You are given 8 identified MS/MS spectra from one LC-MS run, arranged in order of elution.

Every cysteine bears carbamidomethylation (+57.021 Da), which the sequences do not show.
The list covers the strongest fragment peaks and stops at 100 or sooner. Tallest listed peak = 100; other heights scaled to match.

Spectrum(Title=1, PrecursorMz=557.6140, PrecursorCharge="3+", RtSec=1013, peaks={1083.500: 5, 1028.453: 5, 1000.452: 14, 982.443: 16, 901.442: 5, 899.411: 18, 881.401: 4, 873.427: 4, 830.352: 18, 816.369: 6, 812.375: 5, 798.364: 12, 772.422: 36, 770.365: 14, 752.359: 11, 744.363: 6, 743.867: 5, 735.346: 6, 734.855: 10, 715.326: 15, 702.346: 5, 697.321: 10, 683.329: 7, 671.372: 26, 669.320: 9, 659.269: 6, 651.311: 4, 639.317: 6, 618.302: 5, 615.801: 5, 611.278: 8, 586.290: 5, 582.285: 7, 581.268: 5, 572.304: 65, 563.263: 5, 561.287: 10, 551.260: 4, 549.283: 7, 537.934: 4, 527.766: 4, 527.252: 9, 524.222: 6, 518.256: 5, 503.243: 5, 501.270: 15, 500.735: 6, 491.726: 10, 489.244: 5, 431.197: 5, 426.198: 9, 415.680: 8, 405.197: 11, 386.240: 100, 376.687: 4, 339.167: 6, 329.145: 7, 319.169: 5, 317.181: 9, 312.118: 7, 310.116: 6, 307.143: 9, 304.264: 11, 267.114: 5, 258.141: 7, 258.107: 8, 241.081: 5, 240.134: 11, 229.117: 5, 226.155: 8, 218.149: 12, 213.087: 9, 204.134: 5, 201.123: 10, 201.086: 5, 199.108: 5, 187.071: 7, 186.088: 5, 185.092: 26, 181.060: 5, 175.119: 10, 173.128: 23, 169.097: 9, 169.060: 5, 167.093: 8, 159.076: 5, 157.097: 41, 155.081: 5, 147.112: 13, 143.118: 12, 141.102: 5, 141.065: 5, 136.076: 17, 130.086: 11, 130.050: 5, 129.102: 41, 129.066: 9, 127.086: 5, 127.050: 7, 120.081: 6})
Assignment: SPPKGDSTETVADPAAK
Assignment confidence: 0.99
Next best: none close
Elemental formula: C70H115N19O28; Calculated mass: 1669.8159 Da; Mass error: +2.6 ppm; Cleavages seen: 11 of 16; Precursor neutral mass: 1669.820 Da
Ions assigned: 386.240 y(4)+; 572.304 y(6)+; 129.102 y(1)-H2O+; 157.097 a(2)+; 772.422 y(8)+; 671.372 y(7)+; 185.092 b(2)+; 899.411 b(9)+; 982.443 b(10)-H2O+; 501.270 y(5)+; 770.365 b(8)+; 1000.452 b(10)+; 147.112 y(1)+; 218.149 y(2)+; 240.134 int. PAA; 752.359 b(8)-H2O+; 130.086 y(1)-NH3+; 201.123 y(2)-NH3+; 491.726 b(10)-H2O++; 213.087 int. DP; 669.320 b(7)+; 169.097 int. PA; 226.155 int. PK; 582.285 b(6)+; 187.071 int. AD; 500.735 b(10)++; 744.363 y(15)++ iso1; 141.102 int. PA-CO; 743.867 y(15)++; 159.076 int. AD-CO; 881.401 b(9)-H2O+; 651.311 b(7)-H2O+; 376.687 b(8)-H2O++

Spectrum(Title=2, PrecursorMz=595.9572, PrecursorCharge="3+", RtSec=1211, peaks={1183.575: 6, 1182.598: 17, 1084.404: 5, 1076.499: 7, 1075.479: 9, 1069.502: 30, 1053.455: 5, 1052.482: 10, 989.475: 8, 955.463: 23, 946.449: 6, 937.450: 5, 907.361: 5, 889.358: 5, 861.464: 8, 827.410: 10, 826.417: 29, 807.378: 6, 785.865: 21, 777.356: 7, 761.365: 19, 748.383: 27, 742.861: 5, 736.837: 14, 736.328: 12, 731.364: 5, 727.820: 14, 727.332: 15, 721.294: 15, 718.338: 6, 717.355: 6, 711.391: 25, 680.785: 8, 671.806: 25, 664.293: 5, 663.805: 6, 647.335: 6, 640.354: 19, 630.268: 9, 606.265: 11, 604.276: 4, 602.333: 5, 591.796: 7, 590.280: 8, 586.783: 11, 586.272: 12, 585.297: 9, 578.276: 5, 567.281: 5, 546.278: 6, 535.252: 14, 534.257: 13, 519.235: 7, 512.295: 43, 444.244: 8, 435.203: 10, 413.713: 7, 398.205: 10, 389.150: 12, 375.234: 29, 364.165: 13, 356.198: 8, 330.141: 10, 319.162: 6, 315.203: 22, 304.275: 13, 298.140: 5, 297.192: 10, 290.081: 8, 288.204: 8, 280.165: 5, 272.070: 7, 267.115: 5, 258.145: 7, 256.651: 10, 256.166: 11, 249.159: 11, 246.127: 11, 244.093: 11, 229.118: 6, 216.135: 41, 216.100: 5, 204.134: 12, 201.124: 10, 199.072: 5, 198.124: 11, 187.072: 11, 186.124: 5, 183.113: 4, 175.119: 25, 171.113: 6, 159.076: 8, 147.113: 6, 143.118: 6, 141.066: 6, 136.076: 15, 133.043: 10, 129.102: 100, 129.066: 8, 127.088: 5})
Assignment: SKVECLNEDAQHSIR
Assignment confidence: 0.99
Next best: none close
Elemental formula: C72H120N24O27S; Calculated mass: 1784.8475 Da; Mass error: +1.2 ppm; Cleavages seen: 13 of 14; Precursor neutral mass: 1784.850 Da
Ions assigned: 512.295 y(4)+; 216.135 b(2)+; 1069.502 y(9)+; 826.417 y(7)+; 375.234 y(3)+; 671.806 y(11)++; 175.119 y(1)+; 711.391 y(6)+; 955.463 y(8)+; 315.203 b(3)+; 785.865 y(13)++; 640.354 y(5)+; 1182.598 y(10)+; 727.332 y(12)-H2O++; 727.820 y(12)-NH3++; 535.252 y(9)++; 586.272 b(5)-H2O+; 736.328 y(12)++; 389.150 int. VEC; 198.124 b(2)-H2O+; 187.072 int. DA; 244.093 int. NE; 201.124 int. SI; 256.651 y(4)++; 133.043 Imm-C(cam); 297.192 b(3)-H2O+; 1052.482 y(9)-NH3+; 1075.479 b(9)+; 288.204 y(2)+; 590.280 precursor-NH3+++; 290.081 int. EC; 444.244 b(4)+; 159.076 int. DA-CO; 356.198 y(6)++; 777.356 y(13)-NH3++; 591.796 y(10)++; 272.070 int. EC-H2O; 413.713 y(7)++; 717.355 b(6)+; 229.118 int. VE; 216.100 int. NE-CO; 937.450 y(8)-H2O+; 604.276 b(5)+; 183.113 int. SI-H2O

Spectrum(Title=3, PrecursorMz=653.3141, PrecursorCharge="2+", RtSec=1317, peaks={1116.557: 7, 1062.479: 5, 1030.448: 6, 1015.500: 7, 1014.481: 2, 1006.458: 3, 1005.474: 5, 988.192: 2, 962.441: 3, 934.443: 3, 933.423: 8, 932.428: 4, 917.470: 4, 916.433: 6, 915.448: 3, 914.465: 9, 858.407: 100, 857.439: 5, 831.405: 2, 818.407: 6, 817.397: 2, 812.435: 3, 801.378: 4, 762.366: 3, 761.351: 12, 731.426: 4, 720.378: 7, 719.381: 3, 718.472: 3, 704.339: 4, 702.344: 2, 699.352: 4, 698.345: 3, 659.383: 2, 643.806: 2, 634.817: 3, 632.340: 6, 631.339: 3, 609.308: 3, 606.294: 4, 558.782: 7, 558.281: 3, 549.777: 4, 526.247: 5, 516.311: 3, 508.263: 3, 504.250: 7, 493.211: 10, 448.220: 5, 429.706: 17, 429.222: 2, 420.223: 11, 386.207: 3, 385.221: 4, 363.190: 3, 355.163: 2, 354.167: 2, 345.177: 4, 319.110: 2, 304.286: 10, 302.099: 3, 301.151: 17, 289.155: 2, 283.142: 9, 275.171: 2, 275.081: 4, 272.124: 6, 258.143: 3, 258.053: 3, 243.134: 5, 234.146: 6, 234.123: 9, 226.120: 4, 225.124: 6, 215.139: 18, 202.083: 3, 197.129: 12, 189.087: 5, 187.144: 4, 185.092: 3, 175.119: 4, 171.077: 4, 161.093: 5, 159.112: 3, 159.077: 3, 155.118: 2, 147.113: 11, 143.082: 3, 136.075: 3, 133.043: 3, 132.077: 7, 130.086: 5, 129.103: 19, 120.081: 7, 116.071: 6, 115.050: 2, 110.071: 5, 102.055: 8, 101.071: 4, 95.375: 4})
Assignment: VSNFPGAESQGGR
Assignment confidence: 0.99
Next best: none close
Elemental formula: C54H84N18O20; Calculated mass: 1304.6109 Da; Mass error: +2.1 ppm; Cleavages seen: 6 of 12; Precursor neutral mass: 1304.614 Da
Ions assigned: 858.407 y(9)+; 429.706 y(9)++; 301.151 b(3)+; 761.351 y(8)+; 420.223 a(4)+; 283.142 b(3)-H2O+; 102.055 Imm-E; 120.081 Imm-F; 504.250 y(5)+; 448.220 b(4)+; 1005.474 y(10)+; 226.120 int. PGA; 101.071 Imm-Q; 704.339 y(7)+; 175.119 y(1)+; 159.112 a(2)+; 355.163 int. PGAE

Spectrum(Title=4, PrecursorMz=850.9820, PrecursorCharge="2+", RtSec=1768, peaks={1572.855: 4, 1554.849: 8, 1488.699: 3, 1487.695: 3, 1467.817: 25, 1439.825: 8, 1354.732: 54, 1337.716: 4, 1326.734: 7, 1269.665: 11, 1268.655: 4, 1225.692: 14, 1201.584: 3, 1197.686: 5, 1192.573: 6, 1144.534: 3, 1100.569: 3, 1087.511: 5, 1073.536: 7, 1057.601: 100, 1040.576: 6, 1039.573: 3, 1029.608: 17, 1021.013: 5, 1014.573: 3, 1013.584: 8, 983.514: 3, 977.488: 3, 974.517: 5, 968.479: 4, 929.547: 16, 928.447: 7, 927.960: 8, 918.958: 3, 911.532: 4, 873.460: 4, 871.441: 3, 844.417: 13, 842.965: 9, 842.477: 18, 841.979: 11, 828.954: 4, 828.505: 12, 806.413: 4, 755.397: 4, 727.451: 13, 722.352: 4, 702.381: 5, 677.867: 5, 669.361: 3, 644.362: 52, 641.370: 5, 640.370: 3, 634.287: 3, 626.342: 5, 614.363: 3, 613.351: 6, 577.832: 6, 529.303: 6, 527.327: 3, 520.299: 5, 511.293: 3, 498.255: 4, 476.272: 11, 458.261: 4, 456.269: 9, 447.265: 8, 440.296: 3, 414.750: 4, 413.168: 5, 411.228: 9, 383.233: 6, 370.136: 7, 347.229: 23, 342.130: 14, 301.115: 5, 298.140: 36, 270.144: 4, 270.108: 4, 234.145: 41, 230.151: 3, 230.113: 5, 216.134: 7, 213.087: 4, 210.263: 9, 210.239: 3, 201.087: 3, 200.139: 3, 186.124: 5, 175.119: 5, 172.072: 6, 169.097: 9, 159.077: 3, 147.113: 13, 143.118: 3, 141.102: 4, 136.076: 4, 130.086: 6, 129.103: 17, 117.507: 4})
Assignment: RVALSSLTTQPAEISK
Assignment confidence: 0.99
Next best: none close
Elemental formula: C73H129N21O25; Calculated mass: 1699.9468 Da; Mass error: +1.5 ppm; Cleavages seen: 12 of 15; Precursor neutral mass: 1699.949 Da
Ions assigned: 1057.601 b(10)+; 1354.732 b(13)+; 644.362 y(6)+; 234.145 y(2)+; 298.140 int. PAE; 1467.817 b(14)+; 347.229 y(3)+; 842.477 precursor-H2O++ iso1; 129.103 y(1)-H2O+; 1029.608 a(10)+; 929.547 b(9)+; 1225.692 b(12)+; 727.451 b(7)+; 147.113 y(1)+; 476.272 y(4)+; 841.979 precursor-H2O++; 169.097 int. PA; 456.269 b(9)-H2O++; 1554.849 b(15)+; 1439.825 a(14)+; 1326.734 a(13)+; 216.134 y(2)-H2O+; 577.832 b(11)++; 1040.576 b(10)-NH3+; 529.303 b(10)++; 130.086 y(1)-NH3+; 613.351 b(12)++; 677.867 b(13)++; 230.113 int. TQ; 520.299 b(10)-H2O++; 974.517 y(9)+; 414.750 b(8)++; 755.397 y(7)-NH3+; 498.255 int. PAEIS; 141.102 int. PA-CO; 911.532 b(9)-H2O+; 458.261 y(4)-H2O+; 1337.716 b(13)-NH3+; 873.460 y(8)+; 527.327 b(5)+; 614.363 b(6)+; 201.087 int. AE; 440.296 b(4)+; 669.361 b(13)-NH3++

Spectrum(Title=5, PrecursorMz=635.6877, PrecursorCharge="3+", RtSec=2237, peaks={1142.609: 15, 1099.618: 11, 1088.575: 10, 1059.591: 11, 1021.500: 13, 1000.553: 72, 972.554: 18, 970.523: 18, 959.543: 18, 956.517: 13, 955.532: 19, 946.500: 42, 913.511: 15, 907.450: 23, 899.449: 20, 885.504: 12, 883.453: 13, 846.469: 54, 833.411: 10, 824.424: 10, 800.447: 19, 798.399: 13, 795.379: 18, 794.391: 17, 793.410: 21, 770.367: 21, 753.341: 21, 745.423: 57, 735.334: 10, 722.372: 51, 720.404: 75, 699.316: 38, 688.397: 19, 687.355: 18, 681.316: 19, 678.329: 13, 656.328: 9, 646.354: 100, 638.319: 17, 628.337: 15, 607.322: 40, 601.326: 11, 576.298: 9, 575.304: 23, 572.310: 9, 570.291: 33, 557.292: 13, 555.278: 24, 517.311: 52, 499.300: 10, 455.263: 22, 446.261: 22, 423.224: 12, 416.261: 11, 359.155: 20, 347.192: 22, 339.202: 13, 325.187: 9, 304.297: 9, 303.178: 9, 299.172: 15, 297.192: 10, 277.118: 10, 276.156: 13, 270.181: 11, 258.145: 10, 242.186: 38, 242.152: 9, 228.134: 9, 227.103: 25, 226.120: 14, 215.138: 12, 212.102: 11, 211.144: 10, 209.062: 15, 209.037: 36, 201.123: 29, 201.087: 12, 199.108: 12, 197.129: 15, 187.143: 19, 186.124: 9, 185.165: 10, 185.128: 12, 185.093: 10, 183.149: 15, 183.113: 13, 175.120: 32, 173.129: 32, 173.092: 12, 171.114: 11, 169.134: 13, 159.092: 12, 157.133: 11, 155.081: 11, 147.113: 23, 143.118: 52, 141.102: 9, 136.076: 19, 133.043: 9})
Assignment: LVEHQLPELTVETLQR
Assignment confidence: 0.99
Next best: none close
Elemental formula: C84H141N23O27; Calculated mass: 1904.0367 Da; Mass error: +2.4 ppm; Cleavages seen: 10 of 15; Precursor neutral mass: 1904.041 Da
Ions assigned: 646.354 y(5)+; 720.404 b(6)+; 745.423 y(6)+; 846.469 y(7)+; 517.311 y(4)+; 946.500 b(8)+; 607.322 b(5)+; 175.120 y(1)+; 959.543 y(8)+; 628.337 y(5)-H2O+; 339.202 int. QLP; 416.261 y(3)+; 1059.591 b(9)+; 185.165 a(2)+; 499.300 y(4)-H2O+; 572.310 b(10)-NH3++; 303.178 y(2)+

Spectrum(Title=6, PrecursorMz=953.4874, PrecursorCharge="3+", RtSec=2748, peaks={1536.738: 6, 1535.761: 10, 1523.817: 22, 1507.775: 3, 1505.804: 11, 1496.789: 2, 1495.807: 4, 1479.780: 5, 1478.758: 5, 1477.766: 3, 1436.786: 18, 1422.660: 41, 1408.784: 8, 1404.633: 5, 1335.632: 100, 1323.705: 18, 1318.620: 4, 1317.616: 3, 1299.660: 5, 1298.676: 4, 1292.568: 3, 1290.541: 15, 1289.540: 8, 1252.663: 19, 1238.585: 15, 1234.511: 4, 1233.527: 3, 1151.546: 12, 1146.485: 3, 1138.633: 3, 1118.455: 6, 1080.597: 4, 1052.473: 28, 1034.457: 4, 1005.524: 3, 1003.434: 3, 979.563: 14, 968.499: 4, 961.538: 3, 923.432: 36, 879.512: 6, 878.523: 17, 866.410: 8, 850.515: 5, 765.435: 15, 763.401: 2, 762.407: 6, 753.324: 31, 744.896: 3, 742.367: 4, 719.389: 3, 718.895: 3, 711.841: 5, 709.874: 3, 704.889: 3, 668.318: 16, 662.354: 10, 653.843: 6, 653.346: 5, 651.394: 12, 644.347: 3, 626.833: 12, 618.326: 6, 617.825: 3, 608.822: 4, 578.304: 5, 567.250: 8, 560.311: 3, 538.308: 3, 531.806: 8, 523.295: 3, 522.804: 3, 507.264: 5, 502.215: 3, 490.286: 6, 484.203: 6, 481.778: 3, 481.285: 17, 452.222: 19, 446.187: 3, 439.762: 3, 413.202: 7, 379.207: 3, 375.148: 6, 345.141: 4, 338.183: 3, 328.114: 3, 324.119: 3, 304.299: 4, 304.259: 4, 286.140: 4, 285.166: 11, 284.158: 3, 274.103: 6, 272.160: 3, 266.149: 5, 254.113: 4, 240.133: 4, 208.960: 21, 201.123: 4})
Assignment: RQPVGLNLTTGDALSPSVEGIWDNYR
Assignment confidence: 0.99
Next best: none close
Elemental formula: C125H196N36O41; Calculated mass: 2857.4359 Da; Mass error: +1.6 ppm; Cleavages seen: 21 of 25; Precursor neutral mass: 2857.440 Da
Ions assigned: 1335.632 y(11)+; 1422.660 y(12)+; 923.432 y(7)+; 753.324 y(5)+; 1052.473 y(8)+; 1523.817 b(15)+; 1252.663 b(12)+; 452.222 y(3)+; 1323.705 b(13)+; 1436.786 b(14)+; 878.523 b(8)+; 481.285 b(4)+; 668.318 y(11)++; 765.435 b(7)+; 1238.585 y(10)+; 979.563 b(9)+; 651.394 b(6)+; 1151.546 y(9)+; 626.833 b(12)++; 1505.804 b(15)-H2O+; 285.166 b(2)+; 662.354 b(13)++; 1535.761 y(13)+; 531.806 b(10)-H2O++; 567.250 y(4)+; 1408.784 a(14)+; 866.410 y(6)+; 413.202 int. PSVE; 490.286 b(9)++; 653.843 b(13)-NH3++; 762.407 b(15)++; 375.148 int. TTGD; 274.103 int. TGD; 618.326 b(12)-NH3++; 653.346 b(13)-H2O++; 711.841 y(12)++; 1404.633 y(12)-H2O+; 266.149 int. PSV-H2O; 1034.457 y(8)-H2O+; 286.140 int. VEG; 1080.597 b(10)+; 345.141 int. TGDA; 201.123 int. LS; 1318.620 y(11)-NH3+; 968.499 b(19)++; 1317.616 y(11)-H2O+; 439.762 b(8)++; 560.311 b(11)-H2O++; 481.778 b(9)-NH3++; 272.160 int. ALS; 284.158 int. PSV; 718.895 b(14)++; 617.825 b(12)-H2O++; 338.183 y(2)+; 538.308 b(5)+

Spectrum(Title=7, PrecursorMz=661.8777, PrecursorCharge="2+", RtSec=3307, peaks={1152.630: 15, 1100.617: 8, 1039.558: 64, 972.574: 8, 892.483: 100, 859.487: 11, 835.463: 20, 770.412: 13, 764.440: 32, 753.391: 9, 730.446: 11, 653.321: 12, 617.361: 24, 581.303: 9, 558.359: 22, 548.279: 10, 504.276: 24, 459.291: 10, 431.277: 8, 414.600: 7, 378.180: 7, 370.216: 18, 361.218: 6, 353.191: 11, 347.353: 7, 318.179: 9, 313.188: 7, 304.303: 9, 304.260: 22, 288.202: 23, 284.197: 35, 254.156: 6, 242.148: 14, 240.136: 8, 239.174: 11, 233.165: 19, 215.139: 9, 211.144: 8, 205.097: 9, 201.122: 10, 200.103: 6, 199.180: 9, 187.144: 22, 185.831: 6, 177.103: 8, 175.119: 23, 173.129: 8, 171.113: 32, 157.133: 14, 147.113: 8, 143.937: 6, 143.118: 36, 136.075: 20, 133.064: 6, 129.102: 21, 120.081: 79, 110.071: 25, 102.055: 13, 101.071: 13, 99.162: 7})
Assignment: GILFGAFLSEIR
Assignment confidence: 0.99
Next best: none close
Elemental formula: C63H99N15O16; Calculated mass: 1321.7394 Da; Mass error: +1.1 ppm; Cleavages seen: 9 of 11; Precursor neutral mass: 1321.741 Da
Ions assigned: 892.483 y(8)+; 120.081 Imm-F; 1039.558 y(9)+; 143.118 a(2)+; 284.197 b(3)+; 171.113 b(2)+; 764.440 y(6)+; 504.276 y(4)+; 617.361 y(5)+; 175.119 y(1)+; 288.202 y(2)+; 835.463 y(7)+; 1152.630 y(10)+; 102.055 Imm-E; 201.122 int. LS; 318.179 int. LFG; 205.097 int. FG; 177.103 int. FG-CO; 173.129 int. LS-CO

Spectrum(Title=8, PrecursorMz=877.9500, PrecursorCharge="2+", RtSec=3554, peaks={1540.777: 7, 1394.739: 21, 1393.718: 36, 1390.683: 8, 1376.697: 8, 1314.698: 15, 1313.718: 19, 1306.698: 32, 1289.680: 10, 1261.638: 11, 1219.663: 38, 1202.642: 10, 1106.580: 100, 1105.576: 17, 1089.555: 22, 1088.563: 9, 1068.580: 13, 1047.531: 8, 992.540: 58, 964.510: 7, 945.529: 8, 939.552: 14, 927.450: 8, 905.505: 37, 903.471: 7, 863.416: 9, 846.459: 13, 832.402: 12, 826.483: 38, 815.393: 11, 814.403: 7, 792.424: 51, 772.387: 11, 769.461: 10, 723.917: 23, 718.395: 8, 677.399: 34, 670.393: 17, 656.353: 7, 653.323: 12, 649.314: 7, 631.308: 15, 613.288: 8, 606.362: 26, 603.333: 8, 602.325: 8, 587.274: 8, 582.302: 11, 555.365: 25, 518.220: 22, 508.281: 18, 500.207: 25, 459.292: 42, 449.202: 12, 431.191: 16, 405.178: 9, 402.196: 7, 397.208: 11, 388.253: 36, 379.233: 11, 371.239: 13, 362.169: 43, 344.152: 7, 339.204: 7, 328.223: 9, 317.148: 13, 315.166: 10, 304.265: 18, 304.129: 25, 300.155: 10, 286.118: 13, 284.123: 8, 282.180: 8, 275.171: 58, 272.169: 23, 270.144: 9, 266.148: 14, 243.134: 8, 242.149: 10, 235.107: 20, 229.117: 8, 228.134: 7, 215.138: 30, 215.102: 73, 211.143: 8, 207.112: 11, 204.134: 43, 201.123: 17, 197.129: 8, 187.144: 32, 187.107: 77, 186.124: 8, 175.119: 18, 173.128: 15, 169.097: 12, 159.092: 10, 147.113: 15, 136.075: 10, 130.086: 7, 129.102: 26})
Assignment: DVFSSLNSLDAFALAGK
Assignment confidence: 0.99
Next best: none close
Elemental formula: C79H123N19O26; Calculated mass: 1753.8887 Da; Mass error: -1.8 ppm; Cleavages seen: 15 of 16; Precursor neutral mass: 1753.885 Da
Ions assigned: 1106.580 y(11)+; 187.107 a(2)+; 215.102 b(2)+; 992.540 y(10)+; 275.171 y(3)+; 792.424 y(8)+; 362.169 b(3)+; 204.134 y(2)+; 459.292 y(5)+; 1219.663 y(12)+; 905.505 y(9)+; 1393.718 y(14)+; 388.253 y(4)+; 677.399 y(7)+; 1306.698 y(13)+; 129.102 y(1)-H2O+; 606.362 y(6)+; 518.220 b(5)-H2O+; 1089.555 y(11)-NH3+; 235.107 int. FS; 201.123 int. SL; 431.191 b(4)-H2O+; 631.308 b(6)-H2O+; 173.128 int. SL-CO; 147.113 y(1)+; 449.202 b(4)+; 207.112 int. FS-CO; 1289.680 y(13)-NH3+; 300.155 int. LDA; 1202.642 y(12)-NH3+; 242.149 int. LAG; 315.166 int. SLN; 1088.563 y(11)-H2O+; 405.178 int. DAFA; 1376.697 y(14)-NH3+; 186.124 y(2)-H2O+; 229.117 int. LD; 228.134 int. LN; 649.314 b(6)+; 402.196 int. SSLN; 130.086 y(1)-NH3+

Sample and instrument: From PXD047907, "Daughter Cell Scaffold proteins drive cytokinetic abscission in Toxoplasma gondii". Taxonomy: Toxoplasma gondii GT1. Conditions of this sample: material: tachyzoites. Proteins were proteolysed with trypsin. The instrument used was Q Exactive.